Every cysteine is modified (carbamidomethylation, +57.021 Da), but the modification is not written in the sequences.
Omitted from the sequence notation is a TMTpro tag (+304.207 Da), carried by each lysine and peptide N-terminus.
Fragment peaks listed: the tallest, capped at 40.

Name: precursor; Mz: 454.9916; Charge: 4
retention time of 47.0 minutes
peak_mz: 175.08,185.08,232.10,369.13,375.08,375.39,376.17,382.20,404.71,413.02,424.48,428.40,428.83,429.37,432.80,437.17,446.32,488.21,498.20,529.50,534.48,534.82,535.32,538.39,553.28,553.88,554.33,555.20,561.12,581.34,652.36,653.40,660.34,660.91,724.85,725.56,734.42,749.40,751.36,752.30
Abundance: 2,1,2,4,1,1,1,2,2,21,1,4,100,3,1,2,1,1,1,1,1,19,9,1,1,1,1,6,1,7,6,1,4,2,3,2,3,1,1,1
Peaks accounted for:
  413.02 y11+++
  534.82 b6++
  581.34 b2
  555.20 y5
  660.34 b9++
  369.13 y3
  724.85 b10++
  404.71 b4++
Peptide call: FEARPYPPGEHGR (0.99)
Elemental formula: C76[13C]7H122N22[15N]2O22 | Calculated mass: 1815.9341 Da | Intensity explained: 29% | Bond coverage: 6 of 12 | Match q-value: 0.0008 | Protein match: Small ribosomal subunit protein uS4 (rpsD, A0A291Q476) | Protein positions: 27-39 | Measured neutral mass: 1815.937 Da | Order taken from the database: F1-E2, A3-R4, P5-Y6, H11-R13

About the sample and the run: The sample was taken from Streptomyces formicae. Sample conditions: material: whole-cell biomass; medium: SFM agar; time: 5 days growth. Cleavage enzyme: trypsin. Spectra were recorded on Orbitrap Eclipse using CID fragmentation. MS2 resolution: low (0.5 m/z tolerance).